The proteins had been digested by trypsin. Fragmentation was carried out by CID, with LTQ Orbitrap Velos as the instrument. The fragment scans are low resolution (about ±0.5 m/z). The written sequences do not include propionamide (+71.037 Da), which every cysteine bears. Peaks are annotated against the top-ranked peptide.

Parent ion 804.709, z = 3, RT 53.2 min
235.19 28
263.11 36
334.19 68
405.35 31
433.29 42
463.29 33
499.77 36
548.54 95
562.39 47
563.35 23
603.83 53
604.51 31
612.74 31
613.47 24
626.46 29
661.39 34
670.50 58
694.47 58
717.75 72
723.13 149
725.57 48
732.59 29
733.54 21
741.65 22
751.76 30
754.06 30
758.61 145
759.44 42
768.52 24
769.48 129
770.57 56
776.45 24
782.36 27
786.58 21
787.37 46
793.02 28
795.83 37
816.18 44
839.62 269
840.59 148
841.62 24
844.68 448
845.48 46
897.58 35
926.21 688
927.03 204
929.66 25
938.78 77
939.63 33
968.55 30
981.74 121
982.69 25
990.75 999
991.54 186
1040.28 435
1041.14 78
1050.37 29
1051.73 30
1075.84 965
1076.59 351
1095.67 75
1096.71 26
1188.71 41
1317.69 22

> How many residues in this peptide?
It contains 21 residues.

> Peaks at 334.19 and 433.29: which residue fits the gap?
Taking the difference yields 99.10, in agreement with valine (V), residue mass 99.07.

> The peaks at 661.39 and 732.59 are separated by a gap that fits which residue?
Difference 71.20, in line with alanine (A) (residue mass 71.04).

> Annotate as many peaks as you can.
661.39 y5, 732.59 y6, 1095.67 y9, 548.54 y9^2, 694.47 y11^2, 723.13 y12^2, 758.61 y13^2, 816.18 y14^2, 844.68 y15^2, 926.21 y16^2, 990.75 y17^2, 1040.28 y18^2, 1075.84 y19^2, 263.11 b2, 334.19 b3, 433.29 b4, 562.39 b5, 725.57 b6, 782.36 b7, 897.58 b8, 968.55 b9, 1188.71 b11, 1317.69 b12, 776.45 b14^2, 235.19 a2, 981.74 y17-H2O^2 or y8-NH3, 563.35 b5+i, 1096.71 y9+i

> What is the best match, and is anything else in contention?
1. YVAVEYGDAGYEPHEAPEIFR, probability 0.99